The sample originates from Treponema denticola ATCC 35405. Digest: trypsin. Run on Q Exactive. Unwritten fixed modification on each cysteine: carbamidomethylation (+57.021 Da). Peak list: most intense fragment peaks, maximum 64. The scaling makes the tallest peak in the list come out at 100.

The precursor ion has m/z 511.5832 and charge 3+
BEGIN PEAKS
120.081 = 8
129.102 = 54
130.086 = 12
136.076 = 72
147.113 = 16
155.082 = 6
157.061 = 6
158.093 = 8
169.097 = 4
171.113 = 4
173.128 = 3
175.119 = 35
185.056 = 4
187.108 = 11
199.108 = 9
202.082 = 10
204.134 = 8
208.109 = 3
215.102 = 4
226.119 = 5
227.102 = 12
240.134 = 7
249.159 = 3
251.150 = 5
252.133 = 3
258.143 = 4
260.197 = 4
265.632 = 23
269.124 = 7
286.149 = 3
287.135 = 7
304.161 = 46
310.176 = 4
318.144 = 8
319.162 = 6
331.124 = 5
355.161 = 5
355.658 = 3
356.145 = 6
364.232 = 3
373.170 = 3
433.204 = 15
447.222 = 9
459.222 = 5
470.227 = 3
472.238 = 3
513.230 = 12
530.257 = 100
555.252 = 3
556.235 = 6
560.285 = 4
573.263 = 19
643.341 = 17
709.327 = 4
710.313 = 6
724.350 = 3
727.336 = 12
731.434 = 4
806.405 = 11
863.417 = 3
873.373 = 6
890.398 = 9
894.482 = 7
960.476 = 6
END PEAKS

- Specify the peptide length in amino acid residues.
  A total of 13 residues.

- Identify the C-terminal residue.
  The residue is arginine (R).

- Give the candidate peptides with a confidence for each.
  SNEKNPGYLPEER (confidence 99%)

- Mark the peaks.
  y1 (175.119) | y2 (304.161) | y3 (433.204) | y4 (530.257) | y4^2 (265.632) | y5 (643.341) | y6 (806.405) | y8 (960.476) | b2 (202.082) | b3 (331.124) | b4 (459.222) | b5 (573.263) | b5^2 (287.135) | b7 (727.336) | b8 (890.398) | y1-NH3 (158.093) | y2-H2O (286.149) | y4-NH3 (513.230) | b2-NH3 (185.056) | b5-H2O (555.252) | b5-NH3 (556.235) | b7-H2O (709.327) | b7-NH3 (710.313) | b7-NH3^2 (355.658) | b8-NH3 (873.373) | internal-PG (155.082) | internal-PE-CO (199.108) | internal-PE (227.102) | internal-EK-H2O (240.134) | internal-EK (258.143) | internal-NPG (269.124) | internal-PGY (318.144) | internal-PEE (356.145) | immonium Y (136.076)